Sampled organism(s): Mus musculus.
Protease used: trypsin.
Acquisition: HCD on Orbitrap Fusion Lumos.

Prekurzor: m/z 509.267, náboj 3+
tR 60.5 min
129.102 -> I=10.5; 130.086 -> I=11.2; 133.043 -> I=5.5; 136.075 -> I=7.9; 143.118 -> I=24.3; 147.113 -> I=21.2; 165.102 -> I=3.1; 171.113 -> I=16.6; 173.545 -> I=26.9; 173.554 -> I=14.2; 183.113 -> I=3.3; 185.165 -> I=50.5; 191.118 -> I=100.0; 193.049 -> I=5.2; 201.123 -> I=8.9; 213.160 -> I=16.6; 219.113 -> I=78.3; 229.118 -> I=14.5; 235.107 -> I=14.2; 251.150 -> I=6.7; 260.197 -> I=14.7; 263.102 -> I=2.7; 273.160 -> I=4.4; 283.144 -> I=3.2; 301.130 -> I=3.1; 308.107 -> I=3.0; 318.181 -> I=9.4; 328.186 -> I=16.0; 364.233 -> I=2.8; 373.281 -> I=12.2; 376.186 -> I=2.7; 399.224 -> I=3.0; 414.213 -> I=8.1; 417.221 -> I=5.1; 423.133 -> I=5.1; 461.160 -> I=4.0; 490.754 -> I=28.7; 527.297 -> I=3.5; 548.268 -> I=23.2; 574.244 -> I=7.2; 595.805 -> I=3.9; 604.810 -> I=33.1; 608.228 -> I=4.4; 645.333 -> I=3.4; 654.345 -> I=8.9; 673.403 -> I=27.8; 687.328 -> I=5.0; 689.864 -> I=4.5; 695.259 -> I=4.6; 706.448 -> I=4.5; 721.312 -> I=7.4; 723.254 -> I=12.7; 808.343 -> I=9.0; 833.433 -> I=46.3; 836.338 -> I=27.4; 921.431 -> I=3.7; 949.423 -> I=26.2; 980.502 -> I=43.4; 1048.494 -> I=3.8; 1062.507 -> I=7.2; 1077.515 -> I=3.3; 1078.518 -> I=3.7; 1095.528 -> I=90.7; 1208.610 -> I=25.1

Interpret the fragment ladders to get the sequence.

The precursor is at m/z 509.267, its charge is 3+, and its neutral mass is 1524.779 Da.

For the y series, read from the C-terminus and start from water plus a proton (19.018):
y1 147.113: +128.095 = K
y2 260.197: +113.084 = L/I
y3 373.281: +113.084 = L/I
y5 673.403: +300.122 = a gap, perhaps H + Y, or N + W
y6 833.433: +160.030 = C(+57.02)
y7 980.502: +147.069 = F
y8 1095.528: +115.026 = D
y9 1208.610: +113.082 = L/I
Remaining mass between the last y ion and MH+: 317.18 = a gap that this step does not resolve

Starting from a proton (1.007), the b series reads from the N-terminus:
b2 219.113: +218.106 = a gap, perhaps A + F
b3 318.181: +99.068 = V

These singly charged ions give only part of the sequence: [218.106 Da]VLDFC[+57.0215][300.122 Da]LLK. Any L could be I.

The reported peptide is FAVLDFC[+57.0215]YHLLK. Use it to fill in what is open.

218.106 Da is FA, whose residues add up to 218.106.
300.122 Da is YH, whose residues add up to 300.122.
Peptide mass: 1524.780 Da (calculated).

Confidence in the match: confident, 99%
Labelled peaks: y1-18 (129.102), y1-17 (130.086), C(cam) immonium (133.043), Y immonium (136.075), int AV-28 (143.118), y1 (147.113), int AV (171.113), int VL-28 (185.165), a2 (191.118), int LD-28 (201.123), int VL (213.160), b2 (219.113), int LD (229.118), int DF-28 (235.107), int HL (251.150), y2 (260.197), int DF (263.102), int YH (301.130), int FC[+57.0215] (308.107), b3 (318.181), int VLD (328.186), int HLL (364.233), y3 (373.281), int LDF (376.186), int AVLD (399.224), int YHL (414.213), y6^2 (417.221), int DFC[+57.0215] (423.133), int C[+57.0215]YH (461.160), y7^2 (490.754), int YHLL (527.297), y8^2 (548.268), int C[+57.0215]YHL (574.244), y9-18^2 (595.805), y9^2 (604.810), int FC[+57.0215]YH (608.228), y10-18^2 (645.333), y10^2 (654.345), y5 (673.403), y11^2 (689.864), y6 (833.433), y7 (980.502), y8-18 (1077.515), y8-18 M+1 (1078.518), y8 (1095.528), y9 (1208.610)